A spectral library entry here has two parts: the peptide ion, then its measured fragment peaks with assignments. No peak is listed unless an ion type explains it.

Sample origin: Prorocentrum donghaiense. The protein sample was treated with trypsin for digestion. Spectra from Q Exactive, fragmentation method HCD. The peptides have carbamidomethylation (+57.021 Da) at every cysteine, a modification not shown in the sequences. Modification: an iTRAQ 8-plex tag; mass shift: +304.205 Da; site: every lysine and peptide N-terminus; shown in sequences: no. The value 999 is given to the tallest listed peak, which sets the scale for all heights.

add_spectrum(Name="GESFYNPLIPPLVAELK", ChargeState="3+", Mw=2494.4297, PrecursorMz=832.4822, ions={
    136.076: (569, "Y immonium"),
    183.149: (270, "internal PL-28"),
    195.113: (39, "internal PP"),
    211.144: (315, "internal PL"),
    225.124: (69, "internal EL-18"),
    243.133: (35, "internal EL"),
    278.113: (160, "internal YN"),
    305.210: (152, "intact tag"),
    308.196: (170, "internal IPP"),
    310.212: (34, "internal PLV"),
    362.231: (70, "b1"),
    407.264: (178, "internal PPLV"),
    451.315: (405, "y1"),
    478.301: (77, "internal PPLVA"),
    491.271: (166, "b2"),
    537.345: (72, "y7^2"),
    564.396: (149, "y2"),
    578.306: (172, "b3"),
    585.871: (593, "y8^2"),
    607.344: (99, "internal PPLVAE"),
    693.445: (132, "y3"),
    697.375: (90, "a4"),
    707.362: (73, "b4-18"),
    725.372: (378, "b4"),
    764.471: (179, "y4"),
    863.541: (106, "y5"),
    888.436: (290, "b5"),
    1002.479: (999, "b6"),
    1073.678: (106, "y7"),
    1099.527: (69, "b7"),
    1100.533: (74, "b7+i"),
    1170.731: (376, "y8"),
    1184.623: (70, "a8"),
    1212.621: (216, "b8"),
    1325.689: (75, "b9")
})
Probability correct: 99%

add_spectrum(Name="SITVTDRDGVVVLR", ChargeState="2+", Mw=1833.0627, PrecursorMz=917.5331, ions={
    175.119: (999, "y1"),
    288.204: (86, "y2"),
    392.241: (262, "b1"),
    457.283: (77, "y8^2"),
    477.332: (76, "a2"),
    505.324: (102, "b2"),
    606.375: (91, "b3"),
    642.428: (743, "y6"),
    674.868: (73, "b10^2"),
    705.447: (70, "b4"),
    724.406: (92, "b11^2"),
    757.465: (109, "y7"),
    908.531: (337, "parent-18^2"),
    909.026: (839, "parent-17^2"),
    913.563: (147, "y8"),
    921.513: (257, "b6"),
    1192.640: (327, "b8")
})
Probability correct: 99%

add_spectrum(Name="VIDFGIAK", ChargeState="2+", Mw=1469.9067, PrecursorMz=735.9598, ions={
    305.210: (483, "intact tag"),
    320.124: (77, "internal DFG"),
    376.288: (189, "a1"),
    404.278: (999, "b1"),
    451.315: (648, "y1"),
    517.363: (231, "b2"),
    522.350: (249, "y2"),
    632.389: (481, "b3"),
    692.454: (107, "y4"),
    779.451: (106, "b4"),
    836.480: (230, "b5"),
    839.524: (175, "y5"),
    949.556: (119, "b6"),
    954.548: (79, "y6"),
    1020.593: (119, "b7"),
    1067.632: (189, "y7")
})
Probability correct: 99%